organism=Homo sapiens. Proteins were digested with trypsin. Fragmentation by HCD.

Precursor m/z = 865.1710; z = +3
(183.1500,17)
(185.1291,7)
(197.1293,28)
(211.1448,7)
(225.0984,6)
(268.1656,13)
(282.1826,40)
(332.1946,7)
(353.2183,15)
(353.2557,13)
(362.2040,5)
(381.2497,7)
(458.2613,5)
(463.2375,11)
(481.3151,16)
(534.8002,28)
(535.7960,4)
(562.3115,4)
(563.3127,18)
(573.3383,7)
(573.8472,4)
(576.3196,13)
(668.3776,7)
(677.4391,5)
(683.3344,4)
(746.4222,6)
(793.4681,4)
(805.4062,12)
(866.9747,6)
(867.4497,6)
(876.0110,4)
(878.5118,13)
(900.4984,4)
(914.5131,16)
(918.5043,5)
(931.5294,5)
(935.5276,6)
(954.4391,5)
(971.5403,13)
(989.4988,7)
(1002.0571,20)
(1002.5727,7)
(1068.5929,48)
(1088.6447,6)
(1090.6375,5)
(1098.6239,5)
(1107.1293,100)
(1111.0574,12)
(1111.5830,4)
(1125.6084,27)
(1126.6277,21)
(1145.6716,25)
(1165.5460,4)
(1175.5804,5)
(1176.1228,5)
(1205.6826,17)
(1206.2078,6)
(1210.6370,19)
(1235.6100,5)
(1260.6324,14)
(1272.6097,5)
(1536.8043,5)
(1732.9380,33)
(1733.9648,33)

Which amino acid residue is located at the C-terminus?
Lysine [K].

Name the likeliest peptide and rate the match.
IAPVPIAAKPVGSGPLGPGPAGLLMGQK
Posterior probability: 99%

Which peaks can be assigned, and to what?
y24^2 = 1107.1293; y11 = 1068.5929; b3 = 282.1826; y19 = 1732.9380; PV internal = 197.1293; y11^2 = 534.8002; y12 = 1125.6084; y22^2 = 1002.0571; y12^2 = 563.3127; PI-28 internal = 183.1500; PIAAK internal = 481.3151; y9 = 914.5131; PIAA internal = 353.2183; a4 = 353.2557; y5 = 576.3196; y10 = 971.5403; APV internal = 268.1656; y4 = 463.2375; PI internal = 211.1448; y14^2 = 668.3776; b2 = 185.1291; b4 = 381.2497; y3 = 332.1946; y19^2 = 866.9747; y7 = 746.4222; y24-17^2 = 1098.6239; y17 = 1536.8043

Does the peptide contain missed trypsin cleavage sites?
No, none.

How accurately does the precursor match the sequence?
m/z calculated: 865.1681. Resulting error: +3.3 ppm.

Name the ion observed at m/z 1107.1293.
Peak m/z 1107.1293 -> y24^2: the last 24 residues (PIAAKPVGSGPLGPGPAGLLMGQK), charge 2+.

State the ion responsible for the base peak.
mz=1107.1293; ion=y24^2; description=the last 24 residues (PIAAKPVGSGPLGPGPAGLLMGQK), charge 2+